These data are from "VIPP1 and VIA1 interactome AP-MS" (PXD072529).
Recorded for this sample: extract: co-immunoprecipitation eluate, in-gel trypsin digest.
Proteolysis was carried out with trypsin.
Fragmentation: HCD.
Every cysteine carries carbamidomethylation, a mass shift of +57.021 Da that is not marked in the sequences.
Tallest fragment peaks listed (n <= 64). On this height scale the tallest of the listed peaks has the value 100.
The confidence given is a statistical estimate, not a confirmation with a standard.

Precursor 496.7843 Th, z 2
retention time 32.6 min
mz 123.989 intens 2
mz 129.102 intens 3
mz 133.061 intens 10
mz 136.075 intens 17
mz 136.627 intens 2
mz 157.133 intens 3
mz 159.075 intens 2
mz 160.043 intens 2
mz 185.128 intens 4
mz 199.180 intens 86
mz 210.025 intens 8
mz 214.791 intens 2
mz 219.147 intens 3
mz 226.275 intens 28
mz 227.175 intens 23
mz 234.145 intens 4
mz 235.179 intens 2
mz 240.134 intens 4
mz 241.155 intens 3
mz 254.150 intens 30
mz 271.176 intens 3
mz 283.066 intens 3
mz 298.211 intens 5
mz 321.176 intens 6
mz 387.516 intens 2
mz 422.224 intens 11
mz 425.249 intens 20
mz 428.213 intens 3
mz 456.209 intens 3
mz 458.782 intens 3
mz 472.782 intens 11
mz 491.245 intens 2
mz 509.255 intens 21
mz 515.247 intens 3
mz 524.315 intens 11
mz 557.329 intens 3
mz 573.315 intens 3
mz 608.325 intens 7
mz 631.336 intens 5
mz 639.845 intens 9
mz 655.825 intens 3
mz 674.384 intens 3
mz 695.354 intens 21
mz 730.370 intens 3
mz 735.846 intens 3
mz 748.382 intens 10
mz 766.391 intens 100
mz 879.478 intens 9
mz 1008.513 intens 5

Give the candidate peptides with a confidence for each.
LIASVSTSSK (confidence 0.99)

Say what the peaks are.
- y1-H2O, 129.102
- int IA-CO, 157.133
- int AS, 159.075
- int IA, 185.128
- a2, 199.180
- b2, 227.175
- y2, 234.145
- b3, 298.211
- y3, 321.176
- y4, 422.224
- y5-H2O, 491.245
- y5, 509.255
- y6, 608.325
- y7, 695.354
- y8-H2O, 748.382
- y8, 766.391
- y9, 879.478

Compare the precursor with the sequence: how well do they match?
Calculated m/z: 496.7848; error: -0.9 ppm.

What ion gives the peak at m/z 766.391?
The signal at m/z 766.391 corresponds to y8, namely the last 8 residues (ASVSTSSK), charge 1+.

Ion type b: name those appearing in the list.
b2 and b3.